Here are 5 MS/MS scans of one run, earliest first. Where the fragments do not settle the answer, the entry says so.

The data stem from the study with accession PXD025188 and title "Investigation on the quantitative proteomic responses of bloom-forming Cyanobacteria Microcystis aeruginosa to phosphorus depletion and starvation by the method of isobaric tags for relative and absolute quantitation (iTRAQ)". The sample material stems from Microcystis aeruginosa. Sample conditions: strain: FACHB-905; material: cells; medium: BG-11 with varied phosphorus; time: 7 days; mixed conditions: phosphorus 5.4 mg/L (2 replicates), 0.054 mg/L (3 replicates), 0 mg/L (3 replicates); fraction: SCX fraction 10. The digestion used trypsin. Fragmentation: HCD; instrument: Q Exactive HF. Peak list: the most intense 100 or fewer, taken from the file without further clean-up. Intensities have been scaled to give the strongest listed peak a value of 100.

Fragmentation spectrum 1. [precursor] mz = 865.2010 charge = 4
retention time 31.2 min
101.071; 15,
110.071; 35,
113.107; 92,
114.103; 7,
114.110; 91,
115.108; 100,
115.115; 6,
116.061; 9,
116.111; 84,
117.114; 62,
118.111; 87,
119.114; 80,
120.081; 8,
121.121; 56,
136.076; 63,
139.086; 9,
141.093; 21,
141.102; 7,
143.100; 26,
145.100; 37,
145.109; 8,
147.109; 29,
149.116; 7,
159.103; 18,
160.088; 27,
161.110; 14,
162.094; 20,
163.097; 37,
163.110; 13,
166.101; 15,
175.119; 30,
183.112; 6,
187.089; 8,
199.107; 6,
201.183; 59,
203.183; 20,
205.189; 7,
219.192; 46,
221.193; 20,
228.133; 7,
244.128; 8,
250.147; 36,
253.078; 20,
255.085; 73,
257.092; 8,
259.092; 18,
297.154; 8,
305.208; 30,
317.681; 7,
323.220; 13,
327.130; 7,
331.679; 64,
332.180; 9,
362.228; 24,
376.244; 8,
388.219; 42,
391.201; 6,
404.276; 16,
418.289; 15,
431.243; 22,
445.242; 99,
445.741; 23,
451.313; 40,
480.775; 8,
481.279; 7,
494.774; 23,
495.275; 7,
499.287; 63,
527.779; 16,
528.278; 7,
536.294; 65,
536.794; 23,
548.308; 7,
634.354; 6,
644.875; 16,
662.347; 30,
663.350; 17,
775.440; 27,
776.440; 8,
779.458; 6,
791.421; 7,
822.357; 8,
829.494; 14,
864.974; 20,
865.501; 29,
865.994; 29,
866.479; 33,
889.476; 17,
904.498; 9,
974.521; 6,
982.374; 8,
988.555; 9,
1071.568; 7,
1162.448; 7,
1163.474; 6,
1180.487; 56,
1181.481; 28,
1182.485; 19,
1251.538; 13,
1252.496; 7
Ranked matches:
  (itraq8)-GWINDIN(deam)ETQNTTVNYPIIADGDRK(itraq8) isolated at M+1, 15%
  (itraq8)-GWINDINETQN(deam)TTVNYPIIADGDRK(itraq8) isolated at M+1, 10%
  (itraq8)-GWINDINETQNTTVN(deam)YPIIADGDRK(itraq8) isolated at M+1, 10%
  (itraq8)-GWINDINETQNTTVNYPIIADGDRK(itraq8) isolated at M+2, 5%
Fragment annotation, taking the likeliest candidate: 101.071 [imm(Q)], 113.107 [reporter], 114.103 [reporter], 114.110 [reporter], 115.108 [reporter], 115.115 [reporter], 116.111 [reporter], 117.114 [reporter], 118.111 [reporter], 119.114 [reporter], 121.121 [reporter], 136.076 [imm(Y)], 305.208 [cleaved tag], 362.228 [b1], 451.313 [y1], 548.308 [b2], 644.875 [y9++], 775.440 [b4], 776.440 [b4 isotope], 779.458 [y4]

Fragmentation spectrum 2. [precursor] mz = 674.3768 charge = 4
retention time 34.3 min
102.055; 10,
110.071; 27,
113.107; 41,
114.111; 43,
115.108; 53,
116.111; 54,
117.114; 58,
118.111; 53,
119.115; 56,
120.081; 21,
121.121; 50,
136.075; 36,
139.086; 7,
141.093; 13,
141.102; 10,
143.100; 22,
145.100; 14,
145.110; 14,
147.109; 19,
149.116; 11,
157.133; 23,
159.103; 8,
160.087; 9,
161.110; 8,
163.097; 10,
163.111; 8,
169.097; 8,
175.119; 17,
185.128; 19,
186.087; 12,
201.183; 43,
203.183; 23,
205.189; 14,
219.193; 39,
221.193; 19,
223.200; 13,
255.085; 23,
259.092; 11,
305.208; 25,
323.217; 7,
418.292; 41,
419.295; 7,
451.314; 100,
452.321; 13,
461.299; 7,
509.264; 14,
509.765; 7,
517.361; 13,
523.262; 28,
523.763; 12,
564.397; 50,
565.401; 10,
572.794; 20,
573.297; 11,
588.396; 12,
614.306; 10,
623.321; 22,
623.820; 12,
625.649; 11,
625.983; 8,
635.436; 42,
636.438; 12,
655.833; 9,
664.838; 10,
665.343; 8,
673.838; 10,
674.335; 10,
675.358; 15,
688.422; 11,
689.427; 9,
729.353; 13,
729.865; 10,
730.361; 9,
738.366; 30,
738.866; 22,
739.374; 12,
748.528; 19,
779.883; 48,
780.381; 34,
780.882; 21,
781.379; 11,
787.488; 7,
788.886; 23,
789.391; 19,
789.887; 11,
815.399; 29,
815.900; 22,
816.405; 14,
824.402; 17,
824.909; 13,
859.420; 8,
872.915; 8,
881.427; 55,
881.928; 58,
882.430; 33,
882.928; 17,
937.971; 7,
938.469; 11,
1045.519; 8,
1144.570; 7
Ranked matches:
  (itraq8)-LVAC(cam)C(cam)HVTTETANLAIALK(itraq8) isolated at M+1, 99%
Monoisotopic mass: 2692.4866 Da
Fragment annotation: 102.055 [imm(E)], 110.071 [imm(H)], 113.107 [reporter], 114.111 [reporter], 115.108 [reporter], 116.111 [reporter], 117.114 [reporter], 118.111 [reporter], 119.115 [reporter], 121.121 [reporter], 157.133 [int LA-CO], 185.128 [int LA], 186.087 [int AN], 305.208 [cleaved tag], 418.292 [b1], 419.295 [b1 isotope], 451.314 [y1], 452.321 [y1 isotope], 517.361 [b2], 523.262 [b6++], 523.763 [b6++ isotope], 564.397 [y2], 565.401 [y2 isotope], 572.794 [b7++], 573.297 [b7++ isotope], 588.396 [b3], 614.306 [b8-H2O++], 623.321 [b8++], 623.820 [b8++ isotope], 635.436 [y3], 636.438 [y3 isotope], 664.838 [b9-H2O++], 665.343 [b9-H2O++ isotope], 729.353 [b10-H2O++], 738.366 [b10++], 738.866 [b10++ isotope], 739.374 [b10++ 2nd isotope], 748.528 [y4], 779.883 [b11-H2O++], 780.381 [b11-H2O++ isotope], 780.882 [b11-H2O++ 2nd isotope], 781.379 [b11-H2O++ 3rd isotope], 788.886 [b11++], 789.391 [b11++ isotope], 789.887 [b11++ 2nd isotope], 815.399 [b12-H2O++], 815.900 [b12-H2O++ isotope], 816.405 [b12-H2O++ 2nd isotope], 824.402 [b12++], 824.909 [b12++ isotope], 872.915 [b13-NH3++], 881.427 [b13++], 881.928 [b13++ isotope], 882.430 [b13++ 2nd isotope], 882.928 [b13++ 3rd isotope], 937.971 [b14++], 938.469 [b14++ isotope], 1045.519 [b6], 1144.570 [b7]

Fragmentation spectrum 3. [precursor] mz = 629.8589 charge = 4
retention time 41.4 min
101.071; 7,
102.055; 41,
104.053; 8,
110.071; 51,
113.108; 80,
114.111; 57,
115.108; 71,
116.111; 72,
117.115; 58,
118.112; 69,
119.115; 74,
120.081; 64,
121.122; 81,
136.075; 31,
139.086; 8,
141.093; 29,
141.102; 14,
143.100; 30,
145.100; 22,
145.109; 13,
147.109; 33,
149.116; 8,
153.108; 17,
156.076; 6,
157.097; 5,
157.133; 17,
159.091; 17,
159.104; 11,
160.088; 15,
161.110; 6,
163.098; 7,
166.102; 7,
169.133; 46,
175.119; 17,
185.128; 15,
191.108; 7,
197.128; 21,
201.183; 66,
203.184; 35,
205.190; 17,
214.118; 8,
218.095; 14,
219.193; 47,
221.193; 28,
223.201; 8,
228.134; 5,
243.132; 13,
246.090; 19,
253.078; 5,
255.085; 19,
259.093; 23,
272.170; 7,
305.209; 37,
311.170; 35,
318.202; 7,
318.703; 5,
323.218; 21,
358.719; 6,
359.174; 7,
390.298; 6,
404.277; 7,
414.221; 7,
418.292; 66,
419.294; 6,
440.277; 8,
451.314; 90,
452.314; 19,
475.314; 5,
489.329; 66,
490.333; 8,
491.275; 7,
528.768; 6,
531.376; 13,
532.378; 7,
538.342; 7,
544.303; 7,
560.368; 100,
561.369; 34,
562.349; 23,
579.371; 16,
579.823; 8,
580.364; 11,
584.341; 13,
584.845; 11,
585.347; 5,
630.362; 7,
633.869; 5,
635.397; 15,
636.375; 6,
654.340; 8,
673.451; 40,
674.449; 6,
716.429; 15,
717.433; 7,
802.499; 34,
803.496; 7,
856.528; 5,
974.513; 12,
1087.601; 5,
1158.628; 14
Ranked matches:
  (itraq8)-LAALEPVN(deam)MLALEEHQK(itraq8) isolated at M+1, 70%
  (itraq8)-LAALEPVNMLALEEHQK(itraq8) isolated at M+2, 20%
Fragment annotation, taking the likeliest candidate: 101.071 [imm(Q)], 102.055 [imm(E)], 104.053 [imm(M)], 110.071 [imm(H)], 113.108 [reporter], 114.111 [reporter], 115.108 [reporter], 116.111 [reporter], 117.115 [reporter], 118.112 [reporter], 119.115 [reporter], 121.122 [reporter], 305.209 [cleaved tag], 358.719 [y3++], 390.298 [a1], 418.292 [b1], 419.294 [b1 isotope], 451.314 [y1], 452.314 [y1 isotope], 489.329 [b2], 490.333 [b2 isotope], 544.303 [y6++], 560.368 [b3], 561.369 [b3 isotope], 562.349 [y2-NH3], 579.371 [y2], 579.823 [y7++], 673.451 [b4], 674.449 [b4 isotope], 716.429 [y3], 717.433 [y3 isotope], 802.499 [b5], 803.496 [b5 isotope], 974.513 [y5], 1087.601 [y6], 1158.628 [y7]

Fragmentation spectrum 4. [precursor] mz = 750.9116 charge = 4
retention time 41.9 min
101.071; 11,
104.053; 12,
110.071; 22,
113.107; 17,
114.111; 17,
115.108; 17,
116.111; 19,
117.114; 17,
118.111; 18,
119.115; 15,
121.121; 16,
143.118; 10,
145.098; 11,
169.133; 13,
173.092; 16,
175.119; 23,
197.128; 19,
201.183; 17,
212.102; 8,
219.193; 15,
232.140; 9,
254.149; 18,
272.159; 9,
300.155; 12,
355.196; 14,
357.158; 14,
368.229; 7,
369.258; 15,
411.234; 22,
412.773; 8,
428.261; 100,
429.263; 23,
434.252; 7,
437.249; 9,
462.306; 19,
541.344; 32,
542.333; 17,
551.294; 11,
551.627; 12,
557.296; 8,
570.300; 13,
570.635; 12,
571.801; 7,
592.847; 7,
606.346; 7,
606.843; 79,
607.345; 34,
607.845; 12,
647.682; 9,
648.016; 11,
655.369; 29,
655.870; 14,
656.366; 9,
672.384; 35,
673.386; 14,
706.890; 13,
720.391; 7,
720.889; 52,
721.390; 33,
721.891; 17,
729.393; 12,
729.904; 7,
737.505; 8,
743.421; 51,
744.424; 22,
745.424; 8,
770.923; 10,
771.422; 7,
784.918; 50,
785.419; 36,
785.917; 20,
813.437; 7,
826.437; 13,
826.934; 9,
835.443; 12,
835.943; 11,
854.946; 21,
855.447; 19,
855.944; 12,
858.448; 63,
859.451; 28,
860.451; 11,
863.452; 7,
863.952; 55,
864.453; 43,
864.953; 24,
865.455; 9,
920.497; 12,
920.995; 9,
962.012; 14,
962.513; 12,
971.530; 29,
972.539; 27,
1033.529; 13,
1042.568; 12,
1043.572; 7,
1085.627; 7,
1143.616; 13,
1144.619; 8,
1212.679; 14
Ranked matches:
  (itraq8)-K(itraq8)SVC(cam)EPM(ox)QTGITAIDAMIPVGR isolated at M+2, 90%
Monoisotopic mass: 2997.5911 Da
Fragment annotation: 101.071 [imm(Q)], 104.053 [imm(M)], 113.107 [reporter], 114.111 [reporter], 115.108 [reporter], 116.111 [reporter], 117.114 [reporter], 118.111 [reporter], 119.115 [reporter], 121.121 [reporter], 145.098 [int TA-CO], 169.133 [int PV-CO], 173.092 [int TA], 175.119 [y1], 197.128 [int PV], 232.140 [y2], 254.149 [int PVG], 272.159 [int TGI], 300.155 [int AID], 369.258 [b1++], 411.234 [y4-NH3], 412.773 [b2++], 428.261 [y4], 429.263 [y4 isotope], 462.306 [b3++], 541.344 [y5], 606.843 [b5++], 607.345 [b5++ isotope], 607.845 [b5++ 2nd isotope], 655.369 [b6++], 655.870 [b6++ isotope], 656.366 [b6++ 2nd isotope], 672.384 [y6], 673.386 [y6 isotope], 737.505 [b1], 743.421 [y7], 744.424 [y7 isotope], 745.424 [y7 2nd isotope], 858.448 [y8], 859.451 [y8 isotope], 860.451 [y8 2nd isotope], 971.530 [y9], 972.539 [y9 isotope], 1042.568 [y10], 1043.572 [y10 isotope], 1143.616 [y11], 1144.619 [y11 isotope], 1212.679 [b5]

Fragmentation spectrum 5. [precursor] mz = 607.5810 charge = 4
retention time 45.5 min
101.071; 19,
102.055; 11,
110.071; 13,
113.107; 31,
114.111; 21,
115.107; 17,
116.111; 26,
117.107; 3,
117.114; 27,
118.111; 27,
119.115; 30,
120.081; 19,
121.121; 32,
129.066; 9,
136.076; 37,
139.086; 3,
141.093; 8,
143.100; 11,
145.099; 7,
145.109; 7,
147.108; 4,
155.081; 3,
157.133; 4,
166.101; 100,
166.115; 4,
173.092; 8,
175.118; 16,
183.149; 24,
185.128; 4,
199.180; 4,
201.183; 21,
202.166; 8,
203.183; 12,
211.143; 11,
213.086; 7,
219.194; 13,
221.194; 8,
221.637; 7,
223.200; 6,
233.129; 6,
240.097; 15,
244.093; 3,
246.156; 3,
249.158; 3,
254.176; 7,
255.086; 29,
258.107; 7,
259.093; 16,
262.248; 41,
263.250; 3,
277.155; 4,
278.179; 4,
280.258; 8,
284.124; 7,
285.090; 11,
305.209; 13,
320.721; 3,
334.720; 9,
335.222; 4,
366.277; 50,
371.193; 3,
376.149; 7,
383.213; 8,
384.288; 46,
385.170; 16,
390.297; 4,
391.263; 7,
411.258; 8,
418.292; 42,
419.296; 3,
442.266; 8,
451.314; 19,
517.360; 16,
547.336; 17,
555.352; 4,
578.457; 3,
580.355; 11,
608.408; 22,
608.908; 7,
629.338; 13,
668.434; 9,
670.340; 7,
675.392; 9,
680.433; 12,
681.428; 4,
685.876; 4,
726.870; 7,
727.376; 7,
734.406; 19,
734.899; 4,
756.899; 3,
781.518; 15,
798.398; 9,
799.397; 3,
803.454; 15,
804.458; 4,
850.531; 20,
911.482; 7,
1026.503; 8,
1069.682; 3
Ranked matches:
  (itraq8)-LEQQILATAQDIQTWHAR isolated at M+1, 95%
Monoisotopic mass: 2425.3021 Da
Fragment annotation: 101.071 [imm(Q)], 102.055 [imm(E)], 110.071 [imm(H)], 113.107 [reporter], 114.111 [reporter], 115.107 [reporter], 116.111 [reporter], 117.107 [reporter], 117.114 [reporter], 118.111 [reporter], 119.115 [reporter], 121.121 [reporter], 175.118 [y1], 246.156 [y2], 305.209 [cleaved tag], 383.213 [y3], 390.297 [a1], 418.292 [b1], 419.296 [b1 isotope], 547.336 [b2], 670.340 [y5], 675.392 [b3], 798.398 [y6], 799.397 [y6 isotope], 803.454 [b4], 804.458 [b4 isotope], 911.482 [y7], 1026.503 [y8]